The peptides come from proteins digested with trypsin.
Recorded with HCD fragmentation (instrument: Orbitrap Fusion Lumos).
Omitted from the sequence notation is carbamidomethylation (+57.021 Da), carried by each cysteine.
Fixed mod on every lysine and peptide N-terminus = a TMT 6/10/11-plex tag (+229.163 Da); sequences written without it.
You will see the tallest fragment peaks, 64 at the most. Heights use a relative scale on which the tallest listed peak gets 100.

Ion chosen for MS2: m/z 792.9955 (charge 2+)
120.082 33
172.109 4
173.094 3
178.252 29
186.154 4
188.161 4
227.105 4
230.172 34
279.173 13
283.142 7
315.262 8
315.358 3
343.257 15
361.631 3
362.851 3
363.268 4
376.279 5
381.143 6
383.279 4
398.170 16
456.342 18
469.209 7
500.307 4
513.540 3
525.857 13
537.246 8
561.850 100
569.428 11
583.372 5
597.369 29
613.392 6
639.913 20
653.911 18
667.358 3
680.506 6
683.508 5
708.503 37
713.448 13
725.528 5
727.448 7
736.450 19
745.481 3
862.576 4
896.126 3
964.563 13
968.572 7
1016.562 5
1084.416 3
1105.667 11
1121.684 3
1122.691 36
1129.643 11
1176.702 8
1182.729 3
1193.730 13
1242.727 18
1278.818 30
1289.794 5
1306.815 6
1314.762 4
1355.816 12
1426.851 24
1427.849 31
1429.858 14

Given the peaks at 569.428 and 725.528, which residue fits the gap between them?
Gap of 156.100 observed, consistent with residue mass 156.101 for arginine (R).

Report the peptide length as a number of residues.
Number of residues: 12.

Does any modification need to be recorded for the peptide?
Modifications to report: none.

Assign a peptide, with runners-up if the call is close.
- LIIRPGQDAIFL, secure, 99%

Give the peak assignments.
imm(F) 120.08 | intact tag 230.17 | y2 279.17 | internal PGQ 283.14 | a1 315.26 | b1 343.26 | internal IIR 383.28 | internal PGQD 398.17 | b2 456.34 | internal PGQDA 469.21 | b8++ 561.85 | b3 569.43 | b9++ 597.37 | b10++ 653.91 | b4-NH3 708.50 | b4 725.53 | b11++ 727.45 | b6-NH3 862.58 | y9 1016.56 | b8-NH3 1105.67 | b8 1122.69 | y10 1129.64 | b9-NH3 1176.70 | b9 1193.73 | y11 1242.73 | a10 1278.82 | b10-NH3 1289.79 | b10 1306.82

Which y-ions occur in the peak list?
y2, y9, y10 and y11.